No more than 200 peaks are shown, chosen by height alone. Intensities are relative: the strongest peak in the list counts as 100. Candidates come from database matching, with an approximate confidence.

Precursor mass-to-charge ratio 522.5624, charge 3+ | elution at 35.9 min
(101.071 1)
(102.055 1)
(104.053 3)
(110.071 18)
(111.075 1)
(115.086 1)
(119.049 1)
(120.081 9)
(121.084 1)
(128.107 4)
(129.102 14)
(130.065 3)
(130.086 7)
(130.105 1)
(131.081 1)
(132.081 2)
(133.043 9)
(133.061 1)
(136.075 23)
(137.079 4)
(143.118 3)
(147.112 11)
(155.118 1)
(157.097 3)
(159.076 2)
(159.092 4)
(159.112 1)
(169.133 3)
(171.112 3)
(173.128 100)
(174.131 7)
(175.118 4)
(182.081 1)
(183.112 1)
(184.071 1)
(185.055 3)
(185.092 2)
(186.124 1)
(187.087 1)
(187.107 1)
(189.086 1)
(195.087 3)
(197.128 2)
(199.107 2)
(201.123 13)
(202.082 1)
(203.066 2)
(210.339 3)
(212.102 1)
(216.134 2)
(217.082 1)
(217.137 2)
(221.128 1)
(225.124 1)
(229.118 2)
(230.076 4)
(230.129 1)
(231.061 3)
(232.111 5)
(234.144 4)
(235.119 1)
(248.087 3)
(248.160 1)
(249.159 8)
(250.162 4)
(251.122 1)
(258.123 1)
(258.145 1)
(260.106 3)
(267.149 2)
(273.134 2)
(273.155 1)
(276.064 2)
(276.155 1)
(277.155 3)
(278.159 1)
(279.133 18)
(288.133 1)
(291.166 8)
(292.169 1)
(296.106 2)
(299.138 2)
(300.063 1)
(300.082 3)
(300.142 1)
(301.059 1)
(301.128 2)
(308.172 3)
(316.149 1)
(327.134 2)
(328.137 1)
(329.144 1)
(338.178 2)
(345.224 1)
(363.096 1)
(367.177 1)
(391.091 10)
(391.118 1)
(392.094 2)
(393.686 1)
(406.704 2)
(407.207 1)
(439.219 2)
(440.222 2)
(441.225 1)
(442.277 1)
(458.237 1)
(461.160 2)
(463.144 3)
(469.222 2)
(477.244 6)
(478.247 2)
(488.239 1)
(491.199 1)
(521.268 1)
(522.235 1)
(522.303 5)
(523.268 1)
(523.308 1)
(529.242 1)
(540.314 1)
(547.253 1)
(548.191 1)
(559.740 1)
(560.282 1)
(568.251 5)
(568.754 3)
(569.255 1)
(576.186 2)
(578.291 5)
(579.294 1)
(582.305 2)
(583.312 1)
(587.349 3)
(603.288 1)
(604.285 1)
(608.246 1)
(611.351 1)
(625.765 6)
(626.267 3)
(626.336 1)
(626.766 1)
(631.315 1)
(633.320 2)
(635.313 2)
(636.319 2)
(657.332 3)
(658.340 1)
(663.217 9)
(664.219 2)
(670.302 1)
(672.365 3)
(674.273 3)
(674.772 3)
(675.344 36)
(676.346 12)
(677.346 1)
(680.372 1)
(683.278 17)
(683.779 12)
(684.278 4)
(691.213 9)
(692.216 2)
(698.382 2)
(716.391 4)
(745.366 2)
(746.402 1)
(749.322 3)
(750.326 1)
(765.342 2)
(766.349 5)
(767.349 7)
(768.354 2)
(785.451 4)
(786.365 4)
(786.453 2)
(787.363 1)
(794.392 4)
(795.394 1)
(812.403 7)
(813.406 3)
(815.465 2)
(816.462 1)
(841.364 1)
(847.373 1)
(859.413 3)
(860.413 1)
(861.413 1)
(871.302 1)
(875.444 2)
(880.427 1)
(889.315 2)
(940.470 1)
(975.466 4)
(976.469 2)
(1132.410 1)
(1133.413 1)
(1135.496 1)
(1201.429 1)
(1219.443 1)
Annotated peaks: y1 +K (147.11), y2 +T (248.16), y5 +AW[Oxidation]G (578.29), y6 +P (675.34), y6++ (338.18), y7 +H (812.40), y7++ (406.70), y8 +Y (975.47), y8++ (488.24), y9 +C[Carbamidomethyl] (1135.50), y9++ (568.25), y10++ +D (625.77), y11++ +D (683.28), b2 +SL (201.12), b3 +D (316.15), y1-H2O (129.10), y1-NH3 (130.09), y5-H2O (560.28), y6-H2O (657.33), y7-H2O (794.39), y9-NH3++ (559.74), y11-H2O++ (674.27), b2-H2O (183.11), a2 (173.13), internal-GT-CO (131.08), internal-GT (159.08), internal-DD-CO (203.07), internal-LD (229.12), internal-DD (231.06), internal-HP (235.12), internal-YH-CO (273.13), internal-DC[Carbamidomethyl] (276.06), internal-YH (301.13), internal-DDC[Carbamidomethyl] (391.09), internal-C[Carbamidomethyl]YH (461.16), internal-YHPA (469.22), internal-PAW[Oxidation]GT (529.24), internal-DC[Carbamidomethyl]YH (576.19), imm. H (110.07), imm. C(cam) (133.04), imm. Y (136.08), imm. W (159.09), imm. H isotope (111.08), y1-H2O isotope (130.11), imm. Y isotope (137.08), a2 isotope (174.13), internal-DDC[Carbamidomethyl] isotope (392.09), y7++ isotope (407.21), y9++ isotope (568.75), y9++ 2nd isotope (569.26), y5 isotope (579.29), y10++ isotope (626.27), y10++ 2nd isotope (626.77), y6-H2O isotope (658.34), y11-H2O++ isotope (674.77), y6 isotope (676.35), y6 2nd isotope (677.35), y11++ isotope (683.78), y11++ 2nd isotope (684.28), y7-H2O isotope (795.39), y7 isotope (813.41), y8 isotope (976.47)
Peptide candidates:
1. SLDDC[Carbamidomethyl]YHPAW[Oxidation]GTK (favoured, 65%)
Measured neutral mass: 1564.665 Da

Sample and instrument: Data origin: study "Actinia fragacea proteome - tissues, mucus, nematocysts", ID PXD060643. Species sampled: Actinia fragacea. Sample details: material: nematocysts; extract: SDT buffer protein extract, trypsin digest. Protease used: trypsin. Measured on Q Exactive HF.